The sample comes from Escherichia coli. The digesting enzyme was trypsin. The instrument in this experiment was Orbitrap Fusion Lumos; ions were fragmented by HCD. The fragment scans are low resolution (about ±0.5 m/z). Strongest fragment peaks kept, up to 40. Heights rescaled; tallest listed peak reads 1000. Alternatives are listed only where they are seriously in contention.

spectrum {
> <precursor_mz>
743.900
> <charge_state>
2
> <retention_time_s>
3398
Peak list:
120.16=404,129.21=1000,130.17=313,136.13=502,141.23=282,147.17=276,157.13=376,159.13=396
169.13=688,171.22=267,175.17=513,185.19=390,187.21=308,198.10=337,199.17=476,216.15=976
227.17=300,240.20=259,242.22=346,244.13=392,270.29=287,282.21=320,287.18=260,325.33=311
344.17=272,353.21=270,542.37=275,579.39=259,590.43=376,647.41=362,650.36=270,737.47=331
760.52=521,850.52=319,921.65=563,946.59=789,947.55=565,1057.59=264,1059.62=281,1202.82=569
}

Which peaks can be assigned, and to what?
y1 +R (175.17); y5 (647.41); y6 +L (760.52); y7 +W (946.59); y8 +L (1059.62); b2 +LA (185.19); y2-NH3 (287.18); b3-H2O (282.21); a2 or y1-H2O (157.13); immonium W (159.13); y7+i (947.55)

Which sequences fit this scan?
LADQLWLTIEER - 0.99